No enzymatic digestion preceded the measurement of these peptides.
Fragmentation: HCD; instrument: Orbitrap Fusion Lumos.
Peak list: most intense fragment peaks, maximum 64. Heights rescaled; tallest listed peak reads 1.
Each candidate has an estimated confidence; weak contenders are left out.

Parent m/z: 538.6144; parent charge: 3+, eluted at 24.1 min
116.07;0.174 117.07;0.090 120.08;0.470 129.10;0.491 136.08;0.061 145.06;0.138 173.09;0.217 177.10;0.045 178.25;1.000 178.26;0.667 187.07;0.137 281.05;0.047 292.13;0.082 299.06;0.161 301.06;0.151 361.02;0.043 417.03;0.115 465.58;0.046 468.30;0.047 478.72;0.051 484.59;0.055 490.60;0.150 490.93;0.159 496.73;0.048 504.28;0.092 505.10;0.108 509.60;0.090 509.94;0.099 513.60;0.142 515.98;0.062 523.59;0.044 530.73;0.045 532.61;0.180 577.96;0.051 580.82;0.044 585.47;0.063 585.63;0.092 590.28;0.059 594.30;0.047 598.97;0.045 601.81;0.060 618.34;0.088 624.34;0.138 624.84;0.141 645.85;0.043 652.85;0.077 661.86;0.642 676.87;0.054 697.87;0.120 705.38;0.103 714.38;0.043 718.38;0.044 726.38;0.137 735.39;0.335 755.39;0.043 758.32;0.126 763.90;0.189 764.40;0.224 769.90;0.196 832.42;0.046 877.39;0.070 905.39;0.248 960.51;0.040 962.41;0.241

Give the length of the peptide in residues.
Number of residues: 15.

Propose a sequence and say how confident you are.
{"SGFSFKKNKKEAGEG": "99%"}

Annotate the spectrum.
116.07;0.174 [unknown] 117.07;0.090 [a2] 120.08;0.470 [F immonium] 129.10;0.491 [unknown] 136.08;0.061 [unknown] 145.06;0.138 [b2] 173.09;0.217 [unknown] 177.10;0.045 [unknown] 178.25;1.000 [unknown] 178.26;0.667 [unknown] 187.07;0.137 [y2-H2O] 281.05;0.047 [unknown] 292.13;0.082 [b3] 299.06;0.161 [unknown] 301.06;0.151 [unknown] 361.02;0.043 [unknown] 417.03;0.115 [unknown] 465.58;0.046 [unknown] 468.30;0.047 [unknown] 478.72;0.051 [unknown] 484.59;0.055 [unknown] 490.60;0.150 [y13+++] 490.93;0.159 [y13+++ isotope] 496.73;0.048 [unknown] 504.28;0.092 [unknown] 505.10;0.108 [unknown] 509.60;0.090 [y14+++] 509.94;0.099 [y14+++ isotope] 513.60;0.142 [unknown] 515.98;0.062 [unknown] 523.59;0.044 [unknown] 530.73;0.045 [unknown] 532.61;0.180 [precursor-H2O+++] 577.96;0.051 [unknown] 580.82;0.044 [unknown] 585.47;0.063 [unknown] 585.63;0.092 [unknown] 590.28;0.059 [y6] 594.30;0.047 [unknown] 598.97;0.045 [unknown] 601.81;0.060 [unknown] 618.34;0.088 [y11++] 624.34;0.138 [unknown] 624.84;0.141 [unknown] 645.85;0.043 [unknown] 652.85;0.077 [y12-H2O++] 661.86;0.642 [y12++] 676.87;0.054 [b12++] 697.87;0.120 [unknown] 705.38;0.103 [b13++] 714.38;0.043 [unknown] 718.38;0.044 [y7] 726.38;0.137 [y13-H2O++] 735.39;0.335 [y13++] 755.39;0.043 [y14-NH3++] 758.32;0.126 [unknown] 763.90;0.189 [y14++] 764.40;0.224 [b7-H2O] 769.90;0.196 [b14++] 832.42;0.046 [y8] 877.39;0.070 [unknown] 905.39;0.248 [unknown] 960.51;0.040 [y9] 962.41;0.241 [unknown]